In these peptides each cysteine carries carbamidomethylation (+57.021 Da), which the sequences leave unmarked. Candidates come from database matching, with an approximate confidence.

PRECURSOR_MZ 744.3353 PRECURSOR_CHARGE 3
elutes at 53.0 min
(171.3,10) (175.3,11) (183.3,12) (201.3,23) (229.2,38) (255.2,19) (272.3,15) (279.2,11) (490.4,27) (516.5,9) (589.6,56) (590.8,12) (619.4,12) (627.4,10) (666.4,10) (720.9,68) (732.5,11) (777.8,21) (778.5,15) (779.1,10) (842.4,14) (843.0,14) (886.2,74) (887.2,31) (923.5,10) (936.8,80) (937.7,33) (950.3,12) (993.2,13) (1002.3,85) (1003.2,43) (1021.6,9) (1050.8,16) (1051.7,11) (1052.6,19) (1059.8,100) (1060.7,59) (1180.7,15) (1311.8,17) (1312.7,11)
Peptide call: IDMTSEDFDRCELEAFPR
Estimated confidence: secure
Other possibilities: none
Precursor error: +7.6 ppm | Explained intensity: 57% | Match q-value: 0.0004 | Observed mass: 2229.984 Da | Residues the ladder does not order: D7-D9, C11-E12, A15-F16
Fragment matches: y1 = 175.3, a2 = 201.3, b2 = 229.2, y2-NH3 = 255.2, y2 = 272.3, y4 = 490.4, y9^2+ = 589.6, y5 = 619.4, y6 = 732.5, y12^2+ = 777.8, y13^2+ = 842.4, y14^2+ = 886.2, y15^2+ = 936.8, y16-H2O^2+ = 993.2, y16^2+ = 1002.3, y8 = 1021.6, y17^2+ = 1059.8

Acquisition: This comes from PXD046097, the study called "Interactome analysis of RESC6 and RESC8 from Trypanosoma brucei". Sample source (organism): Trypanosoma brucei. Recorded for this sample: strain: procyclic form 29-13; material: mitochondrial extract; extract: streptavidin pulldown of biotinylated proteins; genotype: RESC8-TurboID, RESC14 RNAi. Proteins were proteolysed with trypsin. For these measurements the instrument was Orbitrap Fusion Lumos and fragmentation was done by HCD. Expect fragment mass errors of up to 0.5 m/z.